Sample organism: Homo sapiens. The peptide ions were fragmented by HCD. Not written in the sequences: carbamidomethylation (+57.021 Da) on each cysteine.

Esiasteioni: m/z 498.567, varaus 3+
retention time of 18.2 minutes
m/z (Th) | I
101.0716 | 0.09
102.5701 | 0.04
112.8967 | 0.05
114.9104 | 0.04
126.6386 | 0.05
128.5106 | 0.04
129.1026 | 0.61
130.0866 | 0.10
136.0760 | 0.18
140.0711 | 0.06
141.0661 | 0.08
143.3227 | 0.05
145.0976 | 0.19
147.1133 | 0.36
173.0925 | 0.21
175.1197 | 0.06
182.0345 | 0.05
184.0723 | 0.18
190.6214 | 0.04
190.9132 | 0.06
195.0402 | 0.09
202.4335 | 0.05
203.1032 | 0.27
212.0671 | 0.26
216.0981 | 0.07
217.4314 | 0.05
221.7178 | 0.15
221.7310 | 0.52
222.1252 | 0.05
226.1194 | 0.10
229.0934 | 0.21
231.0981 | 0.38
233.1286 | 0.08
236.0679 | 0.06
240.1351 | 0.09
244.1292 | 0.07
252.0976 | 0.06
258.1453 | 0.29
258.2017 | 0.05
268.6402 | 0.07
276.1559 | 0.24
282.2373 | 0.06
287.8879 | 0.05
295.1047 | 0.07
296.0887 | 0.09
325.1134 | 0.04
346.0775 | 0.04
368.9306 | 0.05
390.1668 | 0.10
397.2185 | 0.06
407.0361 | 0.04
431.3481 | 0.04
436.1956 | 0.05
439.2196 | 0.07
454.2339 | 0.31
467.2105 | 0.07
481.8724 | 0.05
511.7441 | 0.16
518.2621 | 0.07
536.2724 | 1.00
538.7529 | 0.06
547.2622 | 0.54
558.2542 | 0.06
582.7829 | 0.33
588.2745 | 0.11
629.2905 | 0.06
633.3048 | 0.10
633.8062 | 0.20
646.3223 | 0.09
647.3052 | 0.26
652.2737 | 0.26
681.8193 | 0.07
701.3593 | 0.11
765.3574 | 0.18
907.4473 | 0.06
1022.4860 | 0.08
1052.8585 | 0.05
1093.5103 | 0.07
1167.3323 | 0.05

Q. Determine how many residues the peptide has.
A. Length: 13 residues.

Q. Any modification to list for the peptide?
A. No, there is none to report.

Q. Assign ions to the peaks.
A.
y1 +K: 147.1133
y2 +E: 276.1559
y3 +Y: 439.2196
y4 +P: 536.2724
y4++: 268.6402
y7 +DKQ: 907.4473
y7++: 454.2339
y8 +D: 1022.4860
y8++: 511.7441
y9 +A: 1093.5103
y9++: 547.2622
y10++ +A: 582.7829
y11++ +T: 633.3048
b2 +NN: 229.0934
y1-H2O: 129.1026
y1-NH3: 130.0866
y2-H2O: 258.1453
y4-H2O: 518.2621
y5-H2O: 646.3223
y5-NH3: 647.3052
y9-NH3++: 538.7529
y12-NH3++: 681.8193
b2-NH3: 212.0671
internal TA-CO: 145.0976
internal TA: 173.0925
internal NT: 216.0981
internal QP: 226.1194
internal DK: 244.1292
internal PYE: 390.1668
Q immonium: 101.0716
Y immonium: 136.0760

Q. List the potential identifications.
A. NNTAADDKQPYEK [0.99]

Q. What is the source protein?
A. High mobility group protein B1 (HMGB1, P09429), residues 134 to 146.

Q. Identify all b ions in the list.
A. b2.

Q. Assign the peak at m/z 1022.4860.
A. That's y8 at m/z 1022.4860, in other words the last 8 residues (DDKQPYEK), charge 1+.